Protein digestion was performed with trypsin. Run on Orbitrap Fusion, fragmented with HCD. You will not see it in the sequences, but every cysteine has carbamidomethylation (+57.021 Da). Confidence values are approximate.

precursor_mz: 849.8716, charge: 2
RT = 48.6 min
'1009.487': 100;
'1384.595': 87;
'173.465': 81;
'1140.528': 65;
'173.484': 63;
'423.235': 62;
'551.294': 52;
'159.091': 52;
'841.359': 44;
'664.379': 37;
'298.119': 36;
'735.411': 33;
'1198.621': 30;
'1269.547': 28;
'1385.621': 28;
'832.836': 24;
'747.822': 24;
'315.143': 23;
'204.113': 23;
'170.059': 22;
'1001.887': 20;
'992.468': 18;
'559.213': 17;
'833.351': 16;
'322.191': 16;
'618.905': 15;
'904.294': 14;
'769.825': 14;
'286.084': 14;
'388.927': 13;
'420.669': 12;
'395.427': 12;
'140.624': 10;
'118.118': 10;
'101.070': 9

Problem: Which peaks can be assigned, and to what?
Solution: 322.191 -> y2+ +FR; 423.235 -> y3+ +T; 551.294 -> y4+ +Q; 664.379 -> y5+ +L; 735.411 -> y6+ +A; 1009.487 -> y8+ +CN; 1140.528 -> y9+ +M; 1384.595 -> y11+ +DE; 315.143 -> b2+ +WQ; 559.213 -> b4+ +DE; 992.468 -> y8-NH3+; 747.822 -> y12-H2O++; 298.119 -> b2-NH3+; 841.359 -> prec-NH3++; 101.070 -> imm(Q); 159.091 -> imm(W)

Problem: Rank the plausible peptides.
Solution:
* WQDEMCNALQTFR - 99%

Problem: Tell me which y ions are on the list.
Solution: y2, y3, y4, y5, y6, y8, y9 and y11.